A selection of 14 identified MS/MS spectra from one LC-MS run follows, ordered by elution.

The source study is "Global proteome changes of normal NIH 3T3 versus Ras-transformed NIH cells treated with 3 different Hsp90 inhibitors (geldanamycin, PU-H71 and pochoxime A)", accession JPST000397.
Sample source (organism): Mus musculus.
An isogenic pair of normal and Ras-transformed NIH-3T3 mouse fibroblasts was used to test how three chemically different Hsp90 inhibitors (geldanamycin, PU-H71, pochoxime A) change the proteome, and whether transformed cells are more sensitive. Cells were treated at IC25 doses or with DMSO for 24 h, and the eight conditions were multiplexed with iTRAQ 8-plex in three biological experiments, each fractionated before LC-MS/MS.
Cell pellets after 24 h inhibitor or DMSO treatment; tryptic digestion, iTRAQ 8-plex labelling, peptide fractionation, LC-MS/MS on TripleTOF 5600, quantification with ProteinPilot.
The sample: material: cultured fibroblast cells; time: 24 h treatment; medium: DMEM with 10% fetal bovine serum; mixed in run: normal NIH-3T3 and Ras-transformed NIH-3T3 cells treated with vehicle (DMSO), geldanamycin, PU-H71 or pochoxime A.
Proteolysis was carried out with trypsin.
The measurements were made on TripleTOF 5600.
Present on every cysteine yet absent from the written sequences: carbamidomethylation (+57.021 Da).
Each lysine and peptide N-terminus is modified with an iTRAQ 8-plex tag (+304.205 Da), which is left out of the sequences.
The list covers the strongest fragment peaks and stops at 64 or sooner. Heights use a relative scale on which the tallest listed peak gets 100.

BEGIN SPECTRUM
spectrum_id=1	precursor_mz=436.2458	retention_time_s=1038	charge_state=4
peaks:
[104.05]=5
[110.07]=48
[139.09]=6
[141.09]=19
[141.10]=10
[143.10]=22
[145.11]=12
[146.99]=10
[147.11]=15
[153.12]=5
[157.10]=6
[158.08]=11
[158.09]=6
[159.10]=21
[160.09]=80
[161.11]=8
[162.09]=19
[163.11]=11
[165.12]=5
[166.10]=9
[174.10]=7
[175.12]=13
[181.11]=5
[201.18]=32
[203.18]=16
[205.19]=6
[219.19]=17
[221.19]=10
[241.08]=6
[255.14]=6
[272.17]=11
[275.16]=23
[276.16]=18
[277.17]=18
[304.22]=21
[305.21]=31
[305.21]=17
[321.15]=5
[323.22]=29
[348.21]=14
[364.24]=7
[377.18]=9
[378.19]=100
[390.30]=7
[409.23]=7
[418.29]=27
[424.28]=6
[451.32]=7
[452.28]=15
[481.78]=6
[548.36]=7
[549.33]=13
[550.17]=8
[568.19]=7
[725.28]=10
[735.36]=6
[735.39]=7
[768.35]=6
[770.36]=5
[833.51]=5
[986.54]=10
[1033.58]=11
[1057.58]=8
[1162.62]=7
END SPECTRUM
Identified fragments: y1 451.32 | y2 548.36 | y4 833.51 | y5²⁺ 481.78 | y6 1033.58 | y7 1162.62 | b1 452.28 | a1 424.28 | tag ion 305.21
Top candidate: FQEAEERPK, 90%
PTMs: only the fixed ones | Source protein: Heat shock protein 105 kDa (Hsph1, Q61699) | Species: Mus musculus | Residues whose order the peaks leave open: E6-R7

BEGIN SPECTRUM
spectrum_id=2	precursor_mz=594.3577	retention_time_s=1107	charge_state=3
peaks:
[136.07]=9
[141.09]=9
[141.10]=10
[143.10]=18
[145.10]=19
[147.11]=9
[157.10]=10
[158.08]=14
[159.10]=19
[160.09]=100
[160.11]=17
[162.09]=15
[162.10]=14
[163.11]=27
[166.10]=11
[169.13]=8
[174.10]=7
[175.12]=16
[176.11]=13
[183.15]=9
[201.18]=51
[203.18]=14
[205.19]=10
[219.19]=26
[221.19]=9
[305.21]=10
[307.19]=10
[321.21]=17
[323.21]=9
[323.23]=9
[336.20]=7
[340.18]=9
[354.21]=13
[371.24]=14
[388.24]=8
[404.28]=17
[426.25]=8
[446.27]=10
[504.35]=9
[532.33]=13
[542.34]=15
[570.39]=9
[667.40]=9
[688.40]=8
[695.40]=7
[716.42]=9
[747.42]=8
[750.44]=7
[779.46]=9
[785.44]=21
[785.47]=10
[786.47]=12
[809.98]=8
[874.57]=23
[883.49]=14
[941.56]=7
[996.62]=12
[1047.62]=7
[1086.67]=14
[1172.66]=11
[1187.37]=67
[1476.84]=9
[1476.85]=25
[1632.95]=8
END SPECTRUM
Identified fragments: y1 175.12 | y3 371.24 | y5 874.57 | y7 1086.67 | b1 404.28 | b2 532.33 | b3 695.40 | y3-NH3 354.21 | a2 504.35 | a3 667.40 | imm. Y 136.07
Top candidate: VQYPDAKPVR, 99%
PTMs: only the fixed ones | Source protein: E3 ubiquitin-protein ligase ARIH1 (Arih1, Q9Z1K5) | Species: Mus musculus | Residues whose order the peaks leave open: P4-D5, A6-K7, P8-V9

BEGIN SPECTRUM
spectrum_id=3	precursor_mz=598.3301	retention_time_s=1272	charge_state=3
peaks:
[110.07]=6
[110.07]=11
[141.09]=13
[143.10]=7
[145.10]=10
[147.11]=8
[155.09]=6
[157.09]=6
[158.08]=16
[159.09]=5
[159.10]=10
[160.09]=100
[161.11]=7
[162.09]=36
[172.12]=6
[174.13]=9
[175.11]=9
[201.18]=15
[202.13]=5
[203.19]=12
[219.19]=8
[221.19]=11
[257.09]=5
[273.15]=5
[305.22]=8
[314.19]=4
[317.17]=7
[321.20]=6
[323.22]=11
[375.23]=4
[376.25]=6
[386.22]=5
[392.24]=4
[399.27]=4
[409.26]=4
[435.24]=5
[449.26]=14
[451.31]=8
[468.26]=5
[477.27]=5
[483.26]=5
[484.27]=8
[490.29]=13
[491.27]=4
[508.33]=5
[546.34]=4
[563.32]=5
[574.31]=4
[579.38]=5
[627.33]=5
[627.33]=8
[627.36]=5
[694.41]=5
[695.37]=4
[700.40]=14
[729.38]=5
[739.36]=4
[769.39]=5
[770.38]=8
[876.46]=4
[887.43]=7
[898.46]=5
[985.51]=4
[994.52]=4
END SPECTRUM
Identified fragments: y1 451.31 | y2 508.33 | y3 579.38 | y4 694.41 | b1 376.25 | b2 490.29 | b3 627.36 | b5 887.43 | imm. H 110.07
Top candidate: ANHMEVLDAGK, 90%
PTMs: only the fixed ones | Source protein: Purine nucleoside phosphorylase (Pnp, P23492) | Species: Mus musculus | Residues whose order the peaks leave open: M4-E5, V6-L7

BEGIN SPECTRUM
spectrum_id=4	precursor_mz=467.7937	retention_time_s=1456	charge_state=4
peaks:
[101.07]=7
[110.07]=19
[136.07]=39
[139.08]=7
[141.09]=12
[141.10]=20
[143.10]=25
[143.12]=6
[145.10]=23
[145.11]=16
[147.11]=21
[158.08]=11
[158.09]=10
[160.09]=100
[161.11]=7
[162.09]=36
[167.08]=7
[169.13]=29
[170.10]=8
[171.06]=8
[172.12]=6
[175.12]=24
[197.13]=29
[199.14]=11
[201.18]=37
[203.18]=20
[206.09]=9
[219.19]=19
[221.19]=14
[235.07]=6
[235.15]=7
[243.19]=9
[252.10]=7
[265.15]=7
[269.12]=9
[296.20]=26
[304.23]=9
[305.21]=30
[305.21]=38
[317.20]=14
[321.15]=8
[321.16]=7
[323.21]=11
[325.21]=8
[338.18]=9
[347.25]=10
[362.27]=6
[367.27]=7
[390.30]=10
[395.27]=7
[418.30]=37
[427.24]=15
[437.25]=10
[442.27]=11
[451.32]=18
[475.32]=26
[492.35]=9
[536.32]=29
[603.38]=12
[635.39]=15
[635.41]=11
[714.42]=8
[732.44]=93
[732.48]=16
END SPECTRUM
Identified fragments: y1 175.12 | y2 338.18 | y3 437.25 | y4 536.32 | y5 635.39 | y6 732.44 | b1 418.30 | b2 475.32 | b3 603.38 | y1-NH3 158.09 | a1 390.30 | int PVV 296.20 | int PVVV 395.27 | imm. Q 101.07 | imm. Y 136.07 | tag ion 305.21
Top candidate: IGQTKPVVVYR, 99%
PTMs: only the fixed ones | Source protein: Lymphocyte-specific helicase (Hells, Q60848) | Species: Mus musculus | Residues whose order the peaks leave open: T4-K5

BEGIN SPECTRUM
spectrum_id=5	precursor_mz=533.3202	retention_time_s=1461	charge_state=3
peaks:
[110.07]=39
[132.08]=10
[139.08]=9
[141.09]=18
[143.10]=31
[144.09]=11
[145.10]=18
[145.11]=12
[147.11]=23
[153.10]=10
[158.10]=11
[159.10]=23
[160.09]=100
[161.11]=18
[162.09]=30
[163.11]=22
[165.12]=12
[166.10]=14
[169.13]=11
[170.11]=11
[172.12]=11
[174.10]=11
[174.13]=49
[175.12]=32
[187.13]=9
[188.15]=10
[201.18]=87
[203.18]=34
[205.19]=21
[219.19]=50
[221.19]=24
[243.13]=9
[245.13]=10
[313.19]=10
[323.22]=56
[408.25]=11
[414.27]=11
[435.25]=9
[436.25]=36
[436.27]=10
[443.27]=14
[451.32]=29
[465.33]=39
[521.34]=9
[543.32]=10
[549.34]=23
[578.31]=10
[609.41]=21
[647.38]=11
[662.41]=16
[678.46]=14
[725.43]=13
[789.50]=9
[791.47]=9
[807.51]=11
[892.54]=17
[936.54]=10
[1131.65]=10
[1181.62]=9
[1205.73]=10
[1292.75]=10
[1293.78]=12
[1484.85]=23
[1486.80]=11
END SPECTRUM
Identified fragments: y1 175.12 | y3 678.46 | y4 807.51 | y5 936.54 | b1 436.25 | b2 549.34 | b3 662.41 | b4 791.47 | y4-H2O 789.50 | a1 408.25 | a2 521.34
Top candidate: MIIEEAKR, 90%
PTMs: only the fixed ones | Source protein: T-complex protein 1 subunit epsilon (Cct5, P80316) | Species: Mus musculus | Residues whose order the peaks leave open: A6-K7

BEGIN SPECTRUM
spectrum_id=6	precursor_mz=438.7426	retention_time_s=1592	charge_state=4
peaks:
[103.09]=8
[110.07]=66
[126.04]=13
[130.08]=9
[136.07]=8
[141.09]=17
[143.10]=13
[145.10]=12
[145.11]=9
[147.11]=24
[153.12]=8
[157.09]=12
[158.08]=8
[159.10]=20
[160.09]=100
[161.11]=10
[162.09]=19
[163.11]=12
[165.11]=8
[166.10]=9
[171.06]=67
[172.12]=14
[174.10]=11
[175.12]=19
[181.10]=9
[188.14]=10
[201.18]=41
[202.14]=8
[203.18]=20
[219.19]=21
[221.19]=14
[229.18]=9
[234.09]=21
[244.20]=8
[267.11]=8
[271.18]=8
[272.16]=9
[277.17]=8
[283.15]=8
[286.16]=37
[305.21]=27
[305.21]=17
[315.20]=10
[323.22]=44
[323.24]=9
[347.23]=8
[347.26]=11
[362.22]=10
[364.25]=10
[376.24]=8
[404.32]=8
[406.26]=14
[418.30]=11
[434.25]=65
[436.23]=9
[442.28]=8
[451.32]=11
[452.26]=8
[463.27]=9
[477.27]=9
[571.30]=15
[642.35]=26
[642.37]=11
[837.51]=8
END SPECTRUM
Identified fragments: y1 451.32 | y5 837.51 | b1 434.25 | b2²⁺ 286.16 | b3 642.35 | a1 406.26 | imm. H 110.07 | tag ion 305.21
Top candidate: EHALCVGVMK, 90%
PTMs: only the fixed ones | Source protein: Malignant T-cell-amplified sequence 2 (Mcts2, Q9CQ21) | Species: Mus musculus | Residues whose order the peaks leave open: L4-C5, V6-M9

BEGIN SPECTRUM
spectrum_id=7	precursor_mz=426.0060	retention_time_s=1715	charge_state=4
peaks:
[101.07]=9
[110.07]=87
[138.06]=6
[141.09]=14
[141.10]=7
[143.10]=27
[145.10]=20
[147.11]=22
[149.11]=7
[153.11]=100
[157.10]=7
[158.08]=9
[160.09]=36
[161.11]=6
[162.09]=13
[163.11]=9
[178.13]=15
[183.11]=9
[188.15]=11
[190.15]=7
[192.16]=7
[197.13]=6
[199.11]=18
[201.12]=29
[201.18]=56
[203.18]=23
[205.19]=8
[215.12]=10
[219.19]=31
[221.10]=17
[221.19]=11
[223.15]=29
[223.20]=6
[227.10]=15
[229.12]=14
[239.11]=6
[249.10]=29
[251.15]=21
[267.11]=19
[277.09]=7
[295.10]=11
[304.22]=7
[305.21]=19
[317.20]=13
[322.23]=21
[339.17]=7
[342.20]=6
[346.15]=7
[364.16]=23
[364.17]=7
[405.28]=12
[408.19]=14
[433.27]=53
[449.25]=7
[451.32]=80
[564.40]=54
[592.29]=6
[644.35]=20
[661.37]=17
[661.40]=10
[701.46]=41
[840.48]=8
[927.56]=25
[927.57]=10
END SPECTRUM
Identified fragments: y1 451.32 | y2 564.40 | y3 701.46 | y5 927.56 | b1 433.27 | b3 661.37 | b3-NH3 644.35 | a1 405.28 | int LDL 342.20 | int PEH-H2O 346.15 | int PEH 364.16 | imm. Q 101.07 | imm. H 110.07 | tag ion 305.21
Top candidate: QLDLPEHLK, 99%
PTMs: only the fixed ones | Source protein: Riboflavin kinase (Rfk, Q8CFV9) | Species: Mus musculus | Residues whose order the peaks leave open: L2-D3, P5-E6

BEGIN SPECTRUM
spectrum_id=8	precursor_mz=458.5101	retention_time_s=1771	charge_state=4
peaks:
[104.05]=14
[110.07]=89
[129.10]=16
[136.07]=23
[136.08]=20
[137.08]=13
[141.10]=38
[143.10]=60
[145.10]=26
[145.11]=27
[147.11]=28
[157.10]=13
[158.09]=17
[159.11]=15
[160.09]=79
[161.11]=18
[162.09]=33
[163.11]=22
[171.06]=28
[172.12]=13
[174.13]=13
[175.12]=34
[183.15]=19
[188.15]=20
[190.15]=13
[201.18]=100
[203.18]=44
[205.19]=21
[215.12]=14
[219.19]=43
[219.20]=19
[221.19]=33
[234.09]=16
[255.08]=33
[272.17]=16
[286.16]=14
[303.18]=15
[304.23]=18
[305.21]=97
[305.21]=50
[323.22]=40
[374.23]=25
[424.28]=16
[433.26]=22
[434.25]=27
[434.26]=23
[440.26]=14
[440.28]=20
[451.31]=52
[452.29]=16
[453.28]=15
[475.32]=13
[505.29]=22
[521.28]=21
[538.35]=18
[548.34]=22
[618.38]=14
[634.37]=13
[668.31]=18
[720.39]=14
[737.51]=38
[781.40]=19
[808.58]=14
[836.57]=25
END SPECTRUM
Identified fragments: y1 175.12 | y2 272.17 | b1 434.25 | b2 521.28 | b3 634.37 | y1-NH3 158.09 | imm. M 104.05 | tag ion 305.21
Top candidate: ESLMQFSKPR, 90%
PTMs: only the fixed ones | Source protein: Regulator of nonsense transcripts 1 (Upf1, Q9EPU0) | Species: Mus musculus | Residues whose order the peaks leave open: M4-K8

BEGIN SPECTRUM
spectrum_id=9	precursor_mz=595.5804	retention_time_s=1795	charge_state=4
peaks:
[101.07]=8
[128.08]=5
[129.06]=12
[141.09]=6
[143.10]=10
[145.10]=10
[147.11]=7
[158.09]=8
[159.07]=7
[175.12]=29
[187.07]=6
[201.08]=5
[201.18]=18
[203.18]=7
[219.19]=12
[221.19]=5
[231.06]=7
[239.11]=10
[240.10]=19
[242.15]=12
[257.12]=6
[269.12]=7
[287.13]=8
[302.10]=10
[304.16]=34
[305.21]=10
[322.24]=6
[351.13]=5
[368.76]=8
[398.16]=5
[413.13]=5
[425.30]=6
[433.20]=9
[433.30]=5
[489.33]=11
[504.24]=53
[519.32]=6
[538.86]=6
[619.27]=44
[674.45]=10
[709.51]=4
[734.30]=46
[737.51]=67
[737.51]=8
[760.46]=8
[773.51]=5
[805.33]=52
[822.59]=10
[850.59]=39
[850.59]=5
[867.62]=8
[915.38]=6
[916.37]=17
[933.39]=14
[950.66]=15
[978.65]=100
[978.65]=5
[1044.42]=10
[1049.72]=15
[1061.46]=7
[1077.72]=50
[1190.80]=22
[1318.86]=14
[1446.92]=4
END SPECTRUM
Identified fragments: y1 175.12 | y2 304.16 | y3 433.20 | y4 504.24 | y5 619.27 | y6 734.30 | y7 805.33 | y8 933.39 | y9 1061.46 | b1 737.51 | b2 850.59 | b3 978.65 | b4 1077.72 | b5 1190.80 | b6 1318.86 | b7 1446.92 | y1-NH3 158.09 | y2-NH3 287.13 | y8-H2O 915.38 | y8-NH3 916.37 | y9-NH3 1044.42 | a1 709.51 | a2 822.59 | a3 950.66 | a4 1049.72 | int AD-CO 159.07 | int AD 187.07 | int AE 201.08 | int DD 231.06 | int IQ 242.15 | int QQ 257.12 | int ADD 302.10 | imm. Q 101.07
Top candidate: KIQVLQQQADDAEER, 99%
PTMs: only the fixed ones | Residues whose order the peaks leave open: none

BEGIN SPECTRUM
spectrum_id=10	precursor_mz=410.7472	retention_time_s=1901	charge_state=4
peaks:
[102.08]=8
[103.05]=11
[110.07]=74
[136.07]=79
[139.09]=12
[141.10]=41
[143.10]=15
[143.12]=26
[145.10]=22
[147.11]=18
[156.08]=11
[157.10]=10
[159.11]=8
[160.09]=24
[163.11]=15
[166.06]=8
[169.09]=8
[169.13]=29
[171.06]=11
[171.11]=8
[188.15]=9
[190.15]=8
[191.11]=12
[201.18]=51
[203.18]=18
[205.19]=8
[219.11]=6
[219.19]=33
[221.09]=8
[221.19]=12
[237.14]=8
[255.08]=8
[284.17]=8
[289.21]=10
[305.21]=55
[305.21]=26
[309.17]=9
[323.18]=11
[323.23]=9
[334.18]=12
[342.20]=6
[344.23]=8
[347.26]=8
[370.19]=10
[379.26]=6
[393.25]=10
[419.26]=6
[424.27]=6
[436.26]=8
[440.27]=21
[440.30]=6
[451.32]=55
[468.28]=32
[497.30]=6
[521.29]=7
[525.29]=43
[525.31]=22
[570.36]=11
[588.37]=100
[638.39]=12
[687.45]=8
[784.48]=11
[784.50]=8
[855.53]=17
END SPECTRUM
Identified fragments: y1 451.32 | y2 588.37 | y3 687.45 | y3²⁺ 344.23 | y4 784.50 | y5 855.53 | b1 468.28 | b2 525.29 | b3 638.39 | y2-H2O 570.36 | a1 440.27 | a2 497.30 | int PVH 334.18 | imm. H 110.07 | imm. Y 136.07 | tag ion 305.21
Top candidate: YGLFAPVHK, 99%
PTMs: only the fixed ones | Source protein: CAP-Gly domain-containing linker protein 1 (Clip1, Q922J3) | Species: Mus musculus | Residues whose order the peaks leave open: none

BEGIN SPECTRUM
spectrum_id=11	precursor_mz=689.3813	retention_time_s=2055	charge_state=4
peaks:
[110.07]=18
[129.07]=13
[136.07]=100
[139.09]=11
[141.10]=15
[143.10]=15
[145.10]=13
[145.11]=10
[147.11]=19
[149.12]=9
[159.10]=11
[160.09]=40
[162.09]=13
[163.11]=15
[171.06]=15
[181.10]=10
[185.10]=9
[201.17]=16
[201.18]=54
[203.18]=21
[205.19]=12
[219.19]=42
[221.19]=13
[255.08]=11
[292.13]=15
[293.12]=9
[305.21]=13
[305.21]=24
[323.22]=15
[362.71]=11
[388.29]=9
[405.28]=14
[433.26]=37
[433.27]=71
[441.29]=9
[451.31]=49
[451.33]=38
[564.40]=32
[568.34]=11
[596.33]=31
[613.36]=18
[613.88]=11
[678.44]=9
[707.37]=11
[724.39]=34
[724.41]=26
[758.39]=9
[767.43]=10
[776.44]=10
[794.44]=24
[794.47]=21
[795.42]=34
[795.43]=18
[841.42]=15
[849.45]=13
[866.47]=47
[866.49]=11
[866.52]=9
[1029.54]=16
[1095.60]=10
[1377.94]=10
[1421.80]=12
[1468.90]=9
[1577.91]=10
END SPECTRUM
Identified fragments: y1 451.31 | y2 564.40 | y4 794.47 | y5²⁺ 613.88 | y7 1468.90 | b1 433.27 | b2 596.33 | b3 724.39 | b4 795.43 | b5 866.47 | b6 1029.54 | y4-H2O 776.44 | b3-NH3 707.37 | b5-NH3 849.45 | a1 405.28 | a2 568.34 | a4 767.43 | imm. Y 136.07 | tag ion 305.21
Top candidate: QYQAAYEQELKDDLK, 99%
PTMs: only the fixed ones | Source protein: Annexin A3 (Anxa3, O35639) | Species: Mus musculus | Residues whose order the peaks leave open: E7-Q8, E9-L10

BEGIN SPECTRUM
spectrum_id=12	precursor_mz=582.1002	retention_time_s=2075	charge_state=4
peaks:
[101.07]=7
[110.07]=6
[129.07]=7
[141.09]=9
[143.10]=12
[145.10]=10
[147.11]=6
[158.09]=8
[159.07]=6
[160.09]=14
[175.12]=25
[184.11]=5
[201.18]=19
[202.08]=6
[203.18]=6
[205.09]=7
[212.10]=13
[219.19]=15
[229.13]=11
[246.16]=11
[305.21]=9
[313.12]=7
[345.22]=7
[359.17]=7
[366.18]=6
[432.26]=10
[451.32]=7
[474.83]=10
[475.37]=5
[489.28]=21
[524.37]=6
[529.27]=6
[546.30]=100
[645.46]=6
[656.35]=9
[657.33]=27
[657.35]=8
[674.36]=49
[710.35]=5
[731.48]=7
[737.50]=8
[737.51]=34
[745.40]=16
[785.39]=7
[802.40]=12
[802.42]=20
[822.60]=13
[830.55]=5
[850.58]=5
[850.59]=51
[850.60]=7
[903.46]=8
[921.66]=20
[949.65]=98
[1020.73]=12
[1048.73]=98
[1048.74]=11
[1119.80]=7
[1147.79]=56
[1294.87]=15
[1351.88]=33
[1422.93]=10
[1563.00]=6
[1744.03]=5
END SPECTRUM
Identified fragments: y1 175.12 | y2 246.16 | y3 345.22 | y4 432.26 | y5 489.28 | y6 546.30 | y7 674.36 | y8 745.40 | y9 802.42 | y10 903.46 | b1 737.51 | b2 850.60 | b3 949.65 | b4 1048.73 | b5 1147.79 | b6 1294.87 | b7 1351.88 | b8 1422.93 | y1-NH3 158.09 | y2-NH3 229.13 | y6-NH3 529.27 | y7-H2O 656.35 | y7-NH3 657.33 | y9-NH3 785.39 | b10-H2O 1563.00 | a2 822.60 | a3 921.66 | a4 1020.73 | a5 1119.80 | int GA 129.07 | int GGS 202.08 | imm. Q 101.07 | y7-H2O+i 657.35
Top candidate: KLVVVFGATGAQGGSVAR, 99%
PTMs: only the fixed ones | Source protein: NmrA-like family domain-containing protein 1 (Nmral1, Q8K2T1) | Species: Mus musculus | Residues whose order the peaks leave open: none

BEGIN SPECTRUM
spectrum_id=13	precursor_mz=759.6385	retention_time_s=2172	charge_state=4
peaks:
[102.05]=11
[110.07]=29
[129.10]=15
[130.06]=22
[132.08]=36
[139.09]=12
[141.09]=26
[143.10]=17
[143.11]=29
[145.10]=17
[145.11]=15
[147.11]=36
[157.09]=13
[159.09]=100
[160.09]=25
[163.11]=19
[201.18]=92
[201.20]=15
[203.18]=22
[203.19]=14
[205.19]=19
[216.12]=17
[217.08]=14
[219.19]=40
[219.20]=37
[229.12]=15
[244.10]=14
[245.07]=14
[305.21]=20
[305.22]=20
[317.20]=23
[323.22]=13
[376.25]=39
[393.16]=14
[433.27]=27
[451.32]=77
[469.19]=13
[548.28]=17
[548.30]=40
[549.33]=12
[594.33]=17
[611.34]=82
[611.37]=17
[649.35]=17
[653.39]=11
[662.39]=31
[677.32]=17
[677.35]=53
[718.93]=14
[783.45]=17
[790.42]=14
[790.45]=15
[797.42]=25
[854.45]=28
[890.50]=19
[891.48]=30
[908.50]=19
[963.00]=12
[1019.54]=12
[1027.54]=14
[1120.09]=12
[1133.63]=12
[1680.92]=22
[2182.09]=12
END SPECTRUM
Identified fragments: y1 451.32 | y2 611.34 | y3 797.42 | y4 854.45 | b1 376.25 | b2 433.27 | b3 548.30 | b4 677.35 | b5 790.42 | b6 891.48 | b7²⁺ 662.39 | b8²⁺ 718.93 | b9²⁺ 783.45 | b10 1680.92 | b12²⁺ 963.00 | b13²⁺ 1027.54 | b14 2182.09 | b15²⁺ 1120.09 | y2-NH3 594.33 | b7-H2O²⁺ 653.39 | imm. E 102.05 | imm. W 159.09 | tag ion 305.21
Top candidate: AGDELTKIEDEDEQGWCK, 99%
PTMs: only the fixed ones | Source protein: Protein kinase C and casein kinase substrate in neurons protein 2 (Pacsin2, Q9WVE8) | Species: Mus musculus | Residues whose order the peaks leave open: E11-D12

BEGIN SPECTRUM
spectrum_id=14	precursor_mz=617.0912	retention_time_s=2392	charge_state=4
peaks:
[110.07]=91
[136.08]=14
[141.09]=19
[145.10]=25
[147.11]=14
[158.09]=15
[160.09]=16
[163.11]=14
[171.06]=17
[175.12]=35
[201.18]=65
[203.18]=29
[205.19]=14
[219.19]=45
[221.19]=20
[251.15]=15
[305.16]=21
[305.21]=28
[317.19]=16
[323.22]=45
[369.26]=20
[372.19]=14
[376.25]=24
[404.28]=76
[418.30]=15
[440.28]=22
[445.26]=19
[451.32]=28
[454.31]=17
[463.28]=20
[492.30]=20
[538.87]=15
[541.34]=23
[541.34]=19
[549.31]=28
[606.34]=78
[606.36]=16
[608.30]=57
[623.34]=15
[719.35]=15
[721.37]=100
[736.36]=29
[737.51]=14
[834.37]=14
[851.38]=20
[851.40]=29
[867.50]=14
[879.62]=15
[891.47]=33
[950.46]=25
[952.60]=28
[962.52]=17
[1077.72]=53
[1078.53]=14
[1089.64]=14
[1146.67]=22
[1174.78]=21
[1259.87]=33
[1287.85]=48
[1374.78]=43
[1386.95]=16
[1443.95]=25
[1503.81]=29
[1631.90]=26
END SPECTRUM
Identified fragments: y1 175.12 | y4 492.30 | y5 549.31 | y6 606.34 | y7 721.37 | y9 891.47 | y10 962.52 | b1 404.28 | b2 541.34 | b6 952.60 | b7 1089.64 | b8 1146.67 | b10 1374.78 | b11 1503.81 | b13 1631.90 | y2-NH3 305.16 | imm. H 110.07
Top candidate: VHLLNAHGLDEAGIDGGGIFR, 90%
PTMs: only the fixed ones | Source protein: Ubiquitin-protein ligase E3C (Ube3c, Q80U95) | Species: Mus musculus | Residues whose order the peaks leave open: L3-A6, L9-D10, G18-F20